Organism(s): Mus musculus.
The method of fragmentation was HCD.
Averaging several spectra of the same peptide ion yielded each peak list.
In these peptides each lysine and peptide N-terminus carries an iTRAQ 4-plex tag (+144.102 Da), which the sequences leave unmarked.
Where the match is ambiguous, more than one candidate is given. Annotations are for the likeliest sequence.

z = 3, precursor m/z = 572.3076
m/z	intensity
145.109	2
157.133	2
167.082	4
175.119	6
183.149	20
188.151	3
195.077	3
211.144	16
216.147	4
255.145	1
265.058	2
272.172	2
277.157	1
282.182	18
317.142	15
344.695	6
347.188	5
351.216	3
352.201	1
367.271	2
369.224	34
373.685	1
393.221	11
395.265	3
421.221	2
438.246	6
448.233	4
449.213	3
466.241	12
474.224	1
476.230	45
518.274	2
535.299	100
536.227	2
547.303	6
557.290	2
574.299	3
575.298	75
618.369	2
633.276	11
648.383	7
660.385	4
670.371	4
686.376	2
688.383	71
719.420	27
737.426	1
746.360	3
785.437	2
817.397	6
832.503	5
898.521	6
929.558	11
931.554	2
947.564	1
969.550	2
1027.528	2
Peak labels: y1 (175.12), y2 (272.17), y3 (369.22), y4 (536.23), y5 (633.28), y5++ (317.14), y6 (746.36), y6++ (373.69), y7 (817.40), y9 (1027.53), b1 (216.15), b2 (347.19), b3 (476.23), b4 (575.30), b5 (688.38), b6 (785.44), b7 (898.52), b8 (969.55), y2-NH3 (255.15), y3-H2O (351.22), y3-NH3 (352.20), y4-H3PO4 (438.25), y5-H3PO4 (535.30), y6-H3PO4 (648.38), y7-H3PO4 (719.42), y8-H3PO4 (832.50), y9-H3PO4 (929.56), b4-H2O (557.29), b5-H2O (670.37), a1 (188.15), a3 (448.23), a4 (547.30), a5 (660.39), LP-CO internal (183.15), LP internal (211.14), PS[Phospho] internal (265.06), PLA internal (282.18), LPLA internal (395.27), cleaved tag (145.11)
Suggested sequence: AMEVLPLALPS[Phospho]PPR
Match confidence: 99%
PTMs: phosphorylation on S11
Chemical formula: C72[13C]3H128N18[15N]O22PS
Theoretical neutral mass: 1713.9011 Da
Explained intensity: 90%
Bonds covered: 13 of 13
Residues whose order the peaks leave open: none